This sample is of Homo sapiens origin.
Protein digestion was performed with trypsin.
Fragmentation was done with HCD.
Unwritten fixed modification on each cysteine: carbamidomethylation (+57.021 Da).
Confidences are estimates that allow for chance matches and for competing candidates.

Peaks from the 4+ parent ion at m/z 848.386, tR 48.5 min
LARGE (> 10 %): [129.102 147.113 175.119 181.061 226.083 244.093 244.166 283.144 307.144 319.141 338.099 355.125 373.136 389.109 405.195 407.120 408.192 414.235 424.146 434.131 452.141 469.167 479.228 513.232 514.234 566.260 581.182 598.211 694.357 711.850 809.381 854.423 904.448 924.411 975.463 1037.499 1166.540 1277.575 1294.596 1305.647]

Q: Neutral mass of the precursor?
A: 3389.515 Da; that is (m/z − 1.00728) times 4.

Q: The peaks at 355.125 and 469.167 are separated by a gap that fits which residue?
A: The gap comes to 114.042. The residue that fits is asparagine (N), residue mass 114.043.

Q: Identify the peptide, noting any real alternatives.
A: (pyro)-QNENEEENLDKEQTGNLKQELDDKSATCK
Chance of being right: 99%
Other possibilities: -

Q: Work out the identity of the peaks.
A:
129.102  y1-H2O
147.113  y1
226.083  b2
244.093  internal NE
307.144  y2
338.099  b3-NH3
355.125  b3
373.136  internal ENE
405.195  y7²⁺
408.192  y3
452.141  b4-NH3
469.167  b4
479.228  y4
566.260  y5
581.182  b5-NH3
598.211  b5
694.357  y6
711.850  y12²⁺
809.381  y7
904.448  y16²⁺
924.411  y8
1037.499  y9
1166.540  y10
1277.575  y11-NH3
1294.596  y11

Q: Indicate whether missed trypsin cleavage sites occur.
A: Missed after K11, K18 and K24; count 3.